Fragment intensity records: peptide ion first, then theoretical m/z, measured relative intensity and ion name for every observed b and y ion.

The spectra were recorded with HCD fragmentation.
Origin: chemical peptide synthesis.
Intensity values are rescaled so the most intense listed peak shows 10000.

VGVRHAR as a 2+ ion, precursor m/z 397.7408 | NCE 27
157.097:1624 b2,
175.119:10000 y1,
246.156:1427 y2,
256.166:329 b3,
270.162:407 y4++,
310.685:1332 b6++,
319.696:1663 y5++,
348.207:1396 y6++,
383.215:4871 y3,
412.267:2119 b4,
549.326:3550 b5,
620.363:6606 b6,
638.385:3933 y5

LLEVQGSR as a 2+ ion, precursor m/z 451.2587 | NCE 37
175.119:1232 y1,
227.175:2307 b2,
262.151:198 y2,
319.172:1670 y3,
356.218:451 b3,
447.231:2512 y4,
546.299:4797 y5,
675.342:10000 y6,
788.426:2737 y7

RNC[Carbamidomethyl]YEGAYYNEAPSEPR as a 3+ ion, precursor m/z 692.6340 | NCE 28
175.119:142 y1,
216.095:154 b3++,
272.172:2642 y2,
293.153:2247 y5++,
328.672:266 y6++,
390.658:330 b6++,
401.214:176 y3,
426.177:564 b7++,
431.182:261 b3,
488.246:750 y4,
507.709:453 b8++,
585.299:10000 y5,
589.240:179 b9++,
594.245:395 b4,
646.262:169 b10++,
656.336:3792 y6,
710.783:2018 b11++,
723.288:756 b5,
780.309:1133 b6,
785.379:1685 y7,
823.360:568 y14++,
851.346:4768 b7,
899.422:2524 y8,
1014.410:5596 b8,
1062.485:925 y9,
1177.473:1620 b9,
1225.548:113 y10,
1291.516:304 b10,
1420.559:379 b11,
1491.596:331 b12